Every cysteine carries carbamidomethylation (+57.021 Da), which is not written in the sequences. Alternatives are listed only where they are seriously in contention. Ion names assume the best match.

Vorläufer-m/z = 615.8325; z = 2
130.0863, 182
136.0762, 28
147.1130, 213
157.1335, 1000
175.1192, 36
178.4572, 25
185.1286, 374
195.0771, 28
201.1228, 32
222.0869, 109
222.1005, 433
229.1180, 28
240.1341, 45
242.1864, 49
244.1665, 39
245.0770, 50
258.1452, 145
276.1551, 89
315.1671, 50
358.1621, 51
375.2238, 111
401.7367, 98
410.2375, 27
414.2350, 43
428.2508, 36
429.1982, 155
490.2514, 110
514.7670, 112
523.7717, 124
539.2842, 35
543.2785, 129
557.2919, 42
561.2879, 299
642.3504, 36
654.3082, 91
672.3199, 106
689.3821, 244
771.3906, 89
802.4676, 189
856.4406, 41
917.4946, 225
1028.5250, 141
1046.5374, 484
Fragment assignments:
  147.11 y1 +K
  276.16 y2 +E
  375.22 y3 +V
  490.25 y4 +D
  561.29 y5 +A
  689.38 y6 +K
  802.47 y7 +L
  401.74 y7 2+
  917.49 y8 +D
  1046.54 y9 +E
  523.77 y9 2+
  185.13 b2 +AI
  429.20 b4 +ED
  856.44 b8
  130.09 y1-NH3
  258.15 y2-H2O
  543.28 y5-H2O
  1028.53 y9-H2O
  514.77 y9-H2O 2+
  157.13 a2
  201.12 internal-DL-CO
  229.12 internal-DL
  242.19 internal-LK
  245.08 internal-ED
  315.17 internal-KAD
  358.16 internal-IED
  414.24 internal-KADV
  428.25 internal-DLKA
Proposed peptide: AIEDLKADVEK
Assignment confidence: 99%
Could also be: none close
Mods: none; Molecular formula: C53H91N13O20; Monoisotopic mass: 1229.6503 Da; Precursor error: +0.1 ppm; Intensity explained: 80%; Cleavages seen: 9 of 10; Source protein: Serine hydroxymethyltransferase (KK1_003263, A0A151SQI9); Protein positions: 442-452; Measured neutral mass: 1229.650 Da

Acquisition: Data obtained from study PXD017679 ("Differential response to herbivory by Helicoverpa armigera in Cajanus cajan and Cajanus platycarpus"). The sample under study is from Cajanus cajan. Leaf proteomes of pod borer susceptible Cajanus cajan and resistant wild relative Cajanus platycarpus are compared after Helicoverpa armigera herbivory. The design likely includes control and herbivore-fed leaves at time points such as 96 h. Sample conditions: material: leaf. Peptides were generated by digestion with trypsin. Tandem mass spectra were obtained on Q Exactive HF.